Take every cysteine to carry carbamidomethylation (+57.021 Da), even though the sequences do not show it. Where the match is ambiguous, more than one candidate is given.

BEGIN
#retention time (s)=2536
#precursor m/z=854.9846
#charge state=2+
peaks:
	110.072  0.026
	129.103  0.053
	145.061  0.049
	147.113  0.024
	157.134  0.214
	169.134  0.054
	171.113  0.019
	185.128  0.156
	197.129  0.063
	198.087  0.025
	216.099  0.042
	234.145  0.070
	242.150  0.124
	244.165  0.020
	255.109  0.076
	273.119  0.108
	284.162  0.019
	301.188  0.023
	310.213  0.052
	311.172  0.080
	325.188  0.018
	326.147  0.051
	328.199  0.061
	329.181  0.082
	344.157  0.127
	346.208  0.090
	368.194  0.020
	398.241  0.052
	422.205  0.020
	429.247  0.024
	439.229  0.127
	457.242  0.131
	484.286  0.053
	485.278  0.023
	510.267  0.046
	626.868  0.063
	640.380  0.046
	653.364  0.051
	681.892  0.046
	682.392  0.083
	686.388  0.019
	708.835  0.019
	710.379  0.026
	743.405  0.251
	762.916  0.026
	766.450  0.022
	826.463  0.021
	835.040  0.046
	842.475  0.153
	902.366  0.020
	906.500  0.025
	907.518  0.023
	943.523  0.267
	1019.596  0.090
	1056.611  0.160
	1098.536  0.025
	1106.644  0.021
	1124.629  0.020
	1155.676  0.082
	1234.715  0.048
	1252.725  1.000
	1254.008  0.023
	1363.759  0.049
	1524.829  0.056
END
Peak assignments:
147.11  y1 +K
234.15  y2 +S
484.29  y4 +HI
686.39  y6 +TT
743.41  y7 +G
842.48  y8 +V
943.52  y9 +T
1056.61  y10 +L
1155.68  y11 +V
1252.73  y12 +P
626.87  y12 2+
1524.83  y15 +GSQ
762.92  y15 2+
185.13  b2 +AI
242.15  b3 +G
329.18  b4 +S
457.24  b5 +Q
653.36  b7 +PV
766.45  b8 +L
1124.63  b12
129.10  y1-H2O
1234.72  y12-H2O
1363.76  y13-NH3
681.89  y13-H2O 2+
682.39  y13-NH3 2+
311.17  b4-H2O
439.23  b5-H2O
157.13  a2
301.19  a4
429.25  a5
145.06  internal GS
169.13  internal PV-CO
171.11  internal IG
197.13  internal PV
198.09  internal SQ-H2O
216.10  internal SQ
255.11  internal GSQ-H2O
273.12  internal GSQ
310.21  internal PVL
325.19  internal QPV
110.07  imm H
Putative IDs: {"AIGSQPVLTVGTTHISK": "firm, 99%"}
Modifications: none | Theoretical neutral mass: 1707.9519 Da | Share of listed intensity explained: 82% | From protein: Endoplasmic reticulum lectin 1 (ERLEC1, Q96DZ1) | Measured neutral mass: 1707.955 Da | Order not fixed by the main ion series: A1-I2, H14-I15

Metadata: The analysed material came from Homo sapiens. Fragment ions were generated by HCD.